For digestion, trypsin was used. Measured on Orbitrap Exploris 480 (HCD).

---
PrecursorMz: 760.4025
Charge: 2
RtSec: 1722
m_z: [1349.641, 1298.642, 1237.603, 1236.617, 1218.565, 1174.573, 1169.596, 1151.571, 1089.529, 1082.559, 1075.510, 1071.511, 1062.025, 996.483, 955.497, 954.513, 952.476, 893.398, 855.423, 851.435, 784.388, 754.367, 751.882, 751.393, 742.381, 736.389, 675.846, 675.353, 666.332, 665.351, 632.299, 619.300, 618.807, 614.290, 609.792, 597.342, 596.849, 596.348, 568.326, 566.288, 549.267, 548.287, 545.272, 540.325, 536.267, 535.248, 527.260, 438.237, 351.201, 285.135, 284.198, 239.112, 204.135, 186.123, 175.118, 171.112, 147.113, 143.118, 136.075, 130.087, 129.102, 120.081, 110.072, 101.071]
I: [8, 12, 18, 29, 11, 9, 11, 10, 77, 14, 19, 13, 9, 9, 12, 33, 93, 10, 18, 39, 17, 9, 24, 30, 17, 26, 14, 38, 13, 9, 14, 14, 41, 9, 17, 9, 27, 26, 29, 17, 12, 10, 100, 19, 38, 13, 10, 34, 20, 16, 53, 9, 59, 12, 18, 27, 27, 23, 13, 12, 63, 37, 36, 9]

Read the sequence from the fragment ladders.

The neutral mass is 1518.790 Da for the 2+ precursor at m/z 760.4025.

y series read C-terminus first; origin at water plus a proton (19.018):
y1 147.113: +128.095 = K
y2 204.135: +57.022 = G
y3 351.201: +147.066 = F
y4 438.237: +87.036 = S
y5 566.288: +128.051 = Q
y6 665.351: +99.063 = V
y7 736.389: +71.038 = A
y8 851.435: +115.046 = D
y9 952.476: +101.041 = T
y10 1089.529: +137.053 = H
y11 1236.617: +147.088 = F
MH+ minus the last y ion: 283.18 = an unresolved gap

b series | from N-terminus | start H+ (1.007):
b2 171.112: +170.105 = maybe A + V, or G + L/I; order not shown
b3 284.198: +113.086 = L/I
b5 568.326: +284.128 = maybe F + H; order not shown
b7 784.388: +216.062 = maybe D + T, or E + S; order not shown
b8 855.423: +71.035 = A
b10 1082.559: +227.136 = maybe A + R, or L/I + N, or Q + V; order not shown
b11 1169.596: +87.037 = S
Subtracting water and the last b ion from MH+: 332.19 = an unresolved gap

From these steps alone: (170.105 Da)LFHTDAVQSFGK. Leu and Ile weigh the same, so both are written L.

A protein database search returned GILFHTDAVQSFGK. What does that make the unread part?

170.105 = GI (calculated 170.106)
Calculated mass 1518.783 Da; observed 1518.790 Da.

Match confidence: high
Ion assignments: immonium Q (101.071) | immonium H (110.072) | immonium F (120.081) | y1-H2O (129.102) | y1-NH3 (130.087) | a2 (143.118) | y1 (147.113) | b2 (171.112) | y2-H2O (186.123) | y2 (204.135) | int(HT) (239.112) | b3 (284.198) | int(FH) (285.135) | y3 (351.201) | y4 (438.237) | y10-H2O 2+ (536.267) | y10 2+ (545.272) | y5-H2O (548.287) | y5-NH3 (549.267) | y5 (566.288) | b5 (568.326) | y11-H2O 2+ (609.792) | y11 2+ (618.807) | y6 (665.351) | y12-H2O 2+ (666.332) | y12 2+ (675.353) | y7 (736.389) | p-H2O 2+ (751.393) | p-NH3 2+ (751.882) | b7 (784.388) | y8 (851.435) | b8 (855.423) | y9 (952.476) | b9 (954.513) | y10-H2O (1071.511) | b10 (1082.559) | y10 (1089.529) | b11-H2O (1151.571) | b11 (1169.596) | y11 (1236.617) | b12-H2O (1298.642)